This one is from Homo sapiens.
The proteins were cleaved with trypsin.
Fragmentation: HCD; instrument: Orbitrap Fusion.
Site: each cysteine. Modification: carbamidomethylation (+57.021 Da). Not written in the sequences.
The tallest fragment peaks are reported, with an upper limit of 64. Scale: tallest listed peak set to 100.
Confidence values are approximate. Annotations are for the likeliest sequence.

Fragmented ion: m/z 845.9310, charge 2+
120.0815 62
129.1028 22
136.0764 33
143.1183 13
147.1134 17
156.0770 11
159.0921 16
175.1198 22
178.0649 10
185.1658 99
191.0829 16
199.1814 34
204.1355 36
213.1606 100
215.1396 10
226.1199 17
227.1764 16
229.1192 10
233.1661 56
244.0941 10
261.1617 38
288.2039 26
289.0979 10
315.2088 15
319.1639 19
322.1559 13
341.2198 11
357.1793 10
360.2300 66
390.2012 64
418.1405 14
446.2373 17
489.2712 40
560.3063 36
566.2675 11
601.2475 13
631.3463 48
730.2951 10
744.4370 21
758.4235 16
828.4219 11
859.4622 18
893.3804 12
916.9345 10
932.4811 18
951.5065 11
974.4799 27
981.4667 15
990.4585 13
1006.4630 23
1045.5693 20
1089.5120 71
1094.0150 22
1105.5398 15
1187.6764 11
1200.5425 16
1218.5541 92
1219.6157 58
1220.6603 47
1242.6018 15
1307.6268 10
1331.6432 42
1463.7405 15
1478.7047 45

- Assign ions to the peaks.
  m/z 120.0815: imm. F
m/z 129.1028: y1-18
m/z 147.1134: y1
m/z 185.1658: a2
m/z 204.1355: y2
m/z 213.1606: b2
m/z 229.1192: int. DI
m/z 233.1661: int. IF-28
m/z 244.0941: int. ADG
m/z 261.1617: int. IF
m/z 319.1639: y3
m/z 357.1793: int. AVAD
m/z 360.2300: b3
m/z 390.2012: y4
m/z 489.2712: y5
m/z 560.3063: y6
m/z 631.3463: y7
m/z 744.4370: y8
m/z 859.4622: y9
m/z 974.4799: y10
m/z 1089.5120: y11
m/z 1200.5425: y12-18
m/z 1218.5541: y12
m/z 1331.6432: y13
m/z 1478.7047: y14

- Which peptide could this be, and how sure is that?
  VIFLEDDDIAAVADGK
Match confidence: 0.99
Other possibilities: none in contention

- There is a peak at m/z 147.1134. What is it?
  The ion y1 gives the peak at m/z 147.1134; it corresponds to the last residue (K), charge 1+.

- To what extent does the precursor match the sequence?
  Using the theoretical m/z of 845.9303, one obtains an error of +0.8 ppm.